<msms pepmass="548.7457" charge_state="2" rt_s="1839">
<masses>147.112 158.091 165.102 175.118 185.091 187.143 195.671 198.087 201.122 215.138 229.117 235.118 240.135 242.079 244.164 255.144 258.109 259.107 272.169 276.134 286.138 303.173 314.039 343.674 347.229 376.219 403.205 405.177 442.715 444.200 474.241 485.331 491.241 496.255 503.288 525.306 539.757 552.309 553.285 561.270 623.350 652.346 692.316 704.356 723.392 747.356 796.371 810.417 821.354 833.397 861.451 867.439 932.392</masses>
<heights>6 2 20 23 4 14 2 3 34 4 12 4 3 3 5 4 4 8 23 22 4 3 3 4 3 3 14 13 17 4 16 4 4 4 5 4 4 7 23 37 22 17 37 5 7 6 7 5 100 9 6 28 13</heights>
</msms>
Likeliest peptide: FQEMSAGGNR [confident, 99%]
Elemental formula: C44H69N15O16S
Intensity explained: 45%
Bond coverage: 6 of 9
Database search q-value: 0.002
Order taken from the database: F1-Q2, G7-N9
Peaks accounted for: {"821.354": "y8+", "561.270": "y6+", "692.316": "y7+", "175.118": "y1+", "276.134": "b2+", "474.241": "y5+", "403.205": "y4+", "405.177": "b3+", "932.392": "y9-NH3+", "259.107": "b2-NH3+", "258.109": "int. QE", "158.091": "y1-NH3+"}

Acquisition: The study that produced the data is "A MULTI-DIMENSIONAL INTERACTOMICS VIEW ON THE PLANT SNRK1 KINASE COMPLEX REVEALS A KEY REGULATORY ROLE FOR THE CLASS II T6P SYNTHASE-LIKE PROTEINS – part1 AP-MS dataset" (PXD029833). The material is from Arabidopsis thaliana. Proteins were subjected to digestion with trypsin.